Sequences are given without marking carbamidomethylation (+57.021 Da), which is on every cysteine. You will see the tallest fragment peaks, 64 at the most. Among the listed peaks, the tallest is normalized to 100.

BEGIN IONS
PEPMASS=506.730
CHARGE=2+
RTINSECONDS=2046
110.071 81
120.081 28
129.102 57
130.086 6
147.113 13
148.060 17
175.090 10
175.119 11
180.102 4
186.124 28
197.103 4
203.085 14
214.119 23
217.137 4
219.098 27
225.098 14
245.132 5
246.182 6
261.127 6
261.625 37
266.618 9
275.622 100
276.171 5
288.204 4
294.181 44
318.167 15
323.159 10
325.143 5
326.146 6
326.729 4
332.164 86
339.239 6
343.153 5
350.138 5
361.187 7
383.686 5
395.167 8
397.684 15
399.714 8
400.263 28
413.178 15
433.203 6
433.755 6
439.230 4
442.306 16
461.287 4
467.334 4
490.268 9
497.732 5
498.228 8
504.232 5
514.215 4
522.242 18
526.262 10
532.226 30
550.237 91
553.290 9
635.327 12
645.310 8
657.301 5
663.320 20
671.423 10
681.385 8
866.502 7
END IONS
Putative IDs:
- HSTSHLMAE, probability 99%
Modifications: none
Elemental formula: C41H65N13O15S
Calculated monoisotopic mass: 1011.4444 Da
Explained intensity: 57%
Bond coverage: 7 of 8
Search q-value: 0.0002
Observed mass: 1011.445 Da
Order not shown by the fragments: H1-S2
Fragment matches: [(110.071, "imm. H"), (148.060, "y1"), (175.090, "internal-MA-CO"), (197.103, "a2"), (203.085, "internal-MA"), (217.137, "internal-LM-CO"), (219.098, "y2"), (225.098, "b2"), (245.132, "internal-LM"), (266.618, "b5-H2O++"), (275.622, "b5++"), (323.159, "b6-H2O++"), (326.146, "b3"), (332.164, "b6++"), (350.138, "y3"), (395.167, "b4-H2O"), (397.684, "b7++"), (413.178, "b4"), (433.203, "b8++"), (439.230, "internal-TSHL"), (522.242, "a5"), (532.226, "b5-H2O"), (550.237, "b5"), (635.327, "a6"), (645.310, "b6-H2O"), (663.320, "b6")]

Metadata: The digest was prepared with trypsin. Note that the data were acquired on Orbitrap Exploris 480 with HCD fragmentation.